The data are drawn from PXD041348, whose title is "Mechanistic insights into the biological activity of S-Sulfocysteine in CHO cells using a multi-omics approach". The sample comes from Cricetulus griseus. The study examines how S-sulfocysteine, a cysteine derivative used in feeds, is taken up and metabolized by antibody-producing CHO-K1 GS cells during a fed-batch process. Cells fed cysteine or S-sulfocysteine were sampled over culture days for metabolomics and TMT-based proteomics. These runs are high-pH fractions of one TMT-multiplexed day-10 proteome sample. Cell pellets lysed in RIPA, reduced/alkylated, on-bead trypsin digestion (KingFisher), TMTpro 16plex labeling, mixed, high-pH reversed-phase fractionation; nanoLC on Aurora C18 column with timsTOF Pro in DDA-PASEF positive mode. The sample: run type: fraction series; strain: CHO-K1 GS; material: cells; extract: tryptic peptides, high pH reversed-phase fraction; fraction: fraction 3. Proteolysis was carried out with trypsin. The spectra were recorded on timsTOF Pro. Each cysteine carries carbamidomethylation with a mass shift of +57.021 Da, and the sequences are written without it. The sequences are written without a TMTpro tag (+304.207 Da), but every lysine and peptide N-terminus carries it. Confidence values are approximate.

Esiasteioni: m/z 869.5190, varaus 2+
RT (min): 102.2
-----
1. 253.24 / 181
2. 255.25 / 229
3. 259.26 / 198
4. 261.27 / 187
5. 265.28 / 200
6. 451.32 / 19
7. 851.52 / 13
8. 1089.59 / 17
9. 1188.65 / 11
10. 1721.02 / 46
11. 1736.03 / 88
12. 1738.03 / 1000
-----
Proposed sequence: LGQNGISDVVK (0.90)
Modified residues: only the fixed ones
Molecular formula: C64[13C]14H134N16[15N]4O23
Calculated mass: 1737.0282 Da
Mass error: -2.7 ppm
Matched intensity: 48%
Cleavages seen: 4 of 10
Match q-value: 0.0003
Precursor neutral mass: 1737.023 Da
Peptide ends: one end was not made by the enzyme
Stretches of unproven order: L1-I6, S7-D8
Assignments:
451.32 y1
851.52 y5
1089.59 b8
1188.65 b9
1738.03 precursor